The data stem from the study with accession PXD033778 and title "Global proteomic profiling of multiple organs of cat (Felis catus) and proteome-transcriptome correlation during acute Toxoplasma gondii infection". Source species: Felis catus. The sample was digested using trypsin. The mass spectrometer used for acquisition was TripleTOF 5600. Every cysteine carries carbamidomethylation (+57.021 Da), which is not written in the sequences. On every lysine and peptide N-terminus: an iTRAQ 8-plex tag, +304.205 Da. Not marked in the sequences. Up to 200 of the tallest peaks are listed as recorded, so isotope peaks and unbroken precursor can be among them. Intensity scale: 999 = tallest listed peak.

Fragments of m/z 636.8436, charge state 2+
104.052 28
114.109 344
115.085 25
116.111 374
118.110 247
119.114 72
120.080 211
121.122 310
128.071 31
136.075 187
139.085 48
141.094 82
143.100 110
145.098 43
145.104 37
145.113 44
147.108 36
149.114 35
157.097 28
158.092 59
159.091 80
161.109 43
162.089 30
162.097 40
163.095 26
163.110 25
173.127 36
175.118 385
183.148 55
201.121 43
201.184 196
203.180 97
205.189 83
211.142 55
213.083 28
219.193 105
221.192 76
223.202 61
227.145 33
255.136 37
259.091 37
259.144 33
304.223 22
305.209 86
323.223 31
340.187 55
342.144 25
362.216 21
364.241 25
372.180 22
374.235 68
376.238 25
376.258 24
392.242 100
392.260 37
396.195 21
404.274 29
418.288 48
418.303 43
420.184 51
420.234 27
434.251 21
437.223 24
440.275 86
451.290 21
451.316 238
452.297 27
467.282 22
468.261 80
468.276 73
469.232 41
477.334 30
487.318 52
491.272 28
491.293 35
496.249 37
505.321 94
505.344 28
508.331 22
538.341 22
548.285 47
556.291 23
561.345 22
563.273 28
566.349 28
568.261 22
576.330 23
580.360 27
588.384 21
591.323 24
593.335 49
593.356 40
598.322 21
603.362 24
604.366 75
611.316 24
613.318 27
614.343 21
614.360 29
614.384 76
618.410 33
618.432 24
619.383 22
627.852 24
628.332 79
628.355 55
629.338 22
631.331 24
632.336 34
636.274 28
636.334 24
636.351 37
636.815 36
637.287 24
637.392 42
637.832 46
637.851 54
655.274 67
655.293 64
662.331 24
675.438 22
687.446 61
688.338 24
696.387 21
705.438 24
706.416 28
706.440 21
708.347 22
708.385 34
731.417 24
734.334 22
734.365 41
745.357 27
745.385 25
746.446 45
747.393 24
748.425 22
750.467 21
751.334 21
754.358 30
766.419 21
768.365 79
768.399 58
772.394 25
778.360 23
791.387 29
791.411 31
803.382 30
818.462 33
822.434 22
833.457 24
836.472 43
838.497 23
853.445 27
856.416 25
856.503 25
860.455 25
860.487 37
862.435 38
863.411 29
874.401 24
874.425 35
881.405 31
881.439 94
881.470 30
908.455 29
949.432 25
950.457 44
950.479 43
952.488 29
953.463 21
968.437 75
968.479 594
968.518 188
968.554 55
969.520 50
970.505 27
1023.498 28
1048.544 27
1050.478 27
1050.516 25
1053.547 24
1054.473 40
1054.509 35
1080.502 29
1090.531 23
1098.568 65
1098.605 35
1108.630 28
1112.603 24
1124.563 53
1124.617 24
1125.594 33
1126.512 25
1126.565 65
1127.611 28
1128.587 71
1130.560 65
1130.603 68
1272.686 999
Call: SIISMFDR
Certainty: 98%
Modifications: only the fixed ones | Formula: C49[13C]7H93N14[15N]O16S | Calculated mass: 1271.6851 Da | Precursor mass error: -9.7 ppm | Residues whose order the peaks leave open: F6-D7
Labelled peaks:
- immonium M, 104.052
- reporter ion, 114.109
- reporter ion, 116.111
- reporter ion, 118.110
- reporter ion, 119.114
- reporter ion, 121.122
- y1-NH3+, 158.092
- y1+, 175.118
- cleaved tag, 305.209
- a1+, 364.241
- b1+, 392.242
- y3-NH3+, 420.184
- a2+, 477.334
- b2-H2O+, 487.318
- b2+, 505.321
- y4+, 568.261
- b3+, 618.410
- parent-H2O++, 627.852
- parent-NH3++, 628.332
- y5+, 655.293
- b4-H2O+, 687.446
- b4+, 705.438
- b4+ iso1, 706.440
- y6-NH3+, 751.334
- y6+, 768.365
- b5-H2O+, 818.462
- b5+, 836.472
- y7+, 881.470
- b7+, 1098.568
- parent+, 1272.686